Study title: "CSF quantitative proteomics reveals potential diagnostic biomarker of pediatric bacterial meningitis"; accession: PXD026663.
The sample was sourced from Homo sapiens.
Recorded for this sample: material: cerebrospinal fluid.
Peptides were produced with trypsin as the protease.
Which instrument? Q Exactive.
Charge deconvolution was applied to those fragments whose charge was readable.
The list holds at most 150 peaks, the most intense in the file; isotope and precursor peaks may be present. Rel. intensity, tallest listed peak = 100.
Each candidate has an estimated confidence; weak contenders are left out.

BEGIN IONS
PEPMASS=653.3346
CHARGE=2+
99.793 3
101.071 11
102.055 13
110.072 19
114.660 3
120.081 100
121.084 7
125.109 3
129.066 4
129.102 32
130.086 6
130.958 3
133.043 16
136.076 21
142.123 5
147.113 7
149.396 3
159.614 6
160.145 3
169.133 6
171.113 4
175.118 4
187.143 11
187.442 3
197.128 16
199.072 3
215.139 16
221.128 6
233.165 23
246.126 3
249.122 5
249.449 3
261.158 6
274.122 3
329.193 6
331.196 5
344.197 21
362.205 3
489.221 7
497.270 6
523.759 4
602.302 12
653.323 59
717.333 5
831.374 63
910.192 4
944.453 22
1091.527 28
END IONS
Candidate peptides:
#1 LTFINDLC(cam)GPR, secure
Modifications: carbamidomethylation on C8
Chemical formula: C57H92N16O17S
Precursor mass error: -0.0 ppm
Bond coverage: 8 of 10
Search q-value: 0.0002
Source protein: Extracellular matrix protein 1 (ECM1, Q16610)
Location: 466-476
Neutral mass: 1304.655 Da
Fragment annotation:
120.081 imm(F)
121.084 imm(F) M+1
133.043 imm(C(cam))
175.118 y1+
187.143 a2+
197.128 b2-H2O+
215.139 b2+
221.128 internal-TF-CO
233.165 internal-FI-CO
246.126 internal-LC(cam)-CO
249.122 internal-TF
261.158 internal-FI
274.122 internal-LC(cam)
329.193 y3+
344.197 b3-H2O+
362.205 b3+
489.221 y4+
602.302 y5+
717.333 y6+
831.374 y7+
944.453 y8+
1091.527 y9+